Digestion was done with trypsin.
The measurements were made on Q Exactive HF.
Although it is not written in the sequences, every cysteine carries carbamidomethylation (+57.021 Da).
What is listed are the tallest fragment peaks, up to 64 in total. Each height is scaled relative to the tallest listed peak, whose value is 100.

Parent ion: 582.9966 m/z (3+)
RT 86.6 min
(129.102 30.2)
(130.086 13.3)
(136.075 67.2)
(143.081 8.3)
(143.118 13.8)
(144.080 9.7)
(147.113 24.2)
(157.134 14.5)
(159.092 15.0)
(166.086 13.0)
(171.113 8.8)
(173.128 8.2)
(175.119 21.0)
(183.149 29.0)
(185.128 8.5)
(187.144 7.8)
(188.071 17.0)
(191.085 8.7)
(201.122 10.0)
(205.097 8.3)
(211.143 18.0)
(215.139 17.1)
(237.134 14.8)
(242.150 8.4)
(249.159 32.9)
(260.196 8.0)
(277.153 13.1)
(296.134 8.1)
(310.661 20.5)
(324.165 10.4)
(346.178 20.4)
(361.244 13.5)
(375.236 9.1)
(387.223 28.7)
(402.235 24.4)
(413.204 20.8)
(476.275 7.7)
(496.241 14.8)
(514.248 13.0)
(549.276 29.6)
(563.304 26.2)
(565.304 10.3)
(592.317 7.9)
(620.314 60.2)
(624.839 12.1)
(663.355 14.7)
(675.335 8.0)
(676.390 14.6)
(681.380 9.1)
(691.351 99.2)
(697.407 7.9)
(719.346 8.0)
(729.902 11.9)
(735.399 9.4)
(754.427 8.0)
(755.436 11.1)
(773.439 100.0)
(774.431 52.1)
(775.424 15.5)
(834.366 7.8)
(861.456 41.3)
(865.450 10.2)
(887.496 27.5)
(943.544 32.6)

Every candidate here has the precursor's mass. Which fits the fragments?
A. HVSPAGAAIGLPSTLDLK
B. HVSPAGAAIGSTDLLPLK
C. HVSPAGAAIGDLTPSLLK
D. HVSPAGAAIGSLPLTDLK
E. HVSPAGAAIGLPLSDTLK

E: HVSPAGAAIGLPLSDTLK.

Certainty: 99%
Fragment annotation:
ion	m/z
y(1)	147.11
y(2)	260.20
y(3)	361.24
y(4)	476.28
y(5)	563.30
y(6)	676.39
y(7)	773.44
y(7)^2	387.22
y(9)	943.54
b(2)	237.13
b(3)	324.17
b(6)	549.28
b(7)	620.31
b(7)^2	310.66
b(8)	691.35
b(8)^2	346.18
b(10)	861.46
y(1)-18	129.10
y(1)-17	130.09
a(7)	592.32
a(8)	663.36
int(AA)	143.08
int(IG-28)	143.12
int(AI-28)	157.13
int(IG)	171.11
int(LS-28)	173.13
int(LP-28)	183.15
int(AI)	185.13
int(TL-28)	187.14
int(LS)	201.12
int(LP)	211.14
int(TL)	215.14
int(AIG)	242.15
int(PLSD)	413.20
int(PLSDT)	514.25